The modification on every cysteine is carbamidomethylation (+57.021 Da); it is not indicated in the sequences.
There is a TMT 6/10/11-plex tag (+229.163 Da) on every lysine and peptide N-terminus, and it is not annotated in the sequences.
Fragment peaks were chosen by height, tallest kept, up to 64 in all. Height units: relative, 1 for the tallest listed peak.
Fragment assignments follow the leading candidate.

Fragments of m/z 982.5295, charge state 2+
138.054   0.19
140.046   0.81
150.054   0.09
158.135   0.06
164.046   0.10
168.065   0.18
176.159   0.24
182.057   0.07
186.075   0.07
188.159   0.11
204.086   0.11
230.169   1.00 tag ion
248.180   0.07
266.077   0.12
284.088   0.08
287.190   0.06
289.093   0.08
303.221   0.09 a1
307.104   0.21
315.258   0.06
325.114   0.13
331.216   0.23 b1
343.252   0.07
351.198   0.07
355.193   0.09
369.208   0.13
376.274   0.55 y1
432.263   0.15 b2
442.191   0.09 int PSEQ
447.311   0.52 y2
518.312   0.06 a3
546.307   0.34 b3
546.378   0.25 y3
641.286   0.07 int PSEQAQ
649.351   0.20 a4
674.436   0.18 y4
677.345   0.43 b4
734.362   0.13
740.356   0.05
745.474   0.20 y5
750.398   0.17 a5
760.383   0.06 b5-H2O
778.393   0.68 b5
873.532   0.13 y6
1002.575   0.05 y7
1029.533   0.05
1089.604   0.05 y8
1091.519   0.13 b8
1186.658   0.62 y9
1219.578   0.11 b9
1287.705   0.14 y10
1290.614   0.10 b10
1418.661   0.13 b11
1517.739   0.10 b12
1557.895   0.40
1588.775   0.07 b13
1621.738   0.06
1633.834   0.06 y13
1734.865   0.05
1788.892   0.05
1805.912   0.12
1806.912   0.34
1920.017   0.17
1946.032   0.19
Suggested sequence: TTNMTPSEQAQVAK 99%
Theoretical neutral mass: 1963.0450 Da
Matched intensity: 59%
Cleavages seen: 13 of 13
From protein: Mitochondrial import receptor subunit TOM70 (NEMVEDRAFT_v1g234457, A7RTM1)
Residues: 70-83
Species: Nematostella vectensis

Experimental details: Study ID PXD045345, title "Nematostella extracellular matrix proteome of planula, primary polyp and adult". Sample source (organism): Nematostella vectensis. The sample: material: decellularized mesoglea (extracellular matrix). The digestion used trypsin. Instrument | Q Exactive.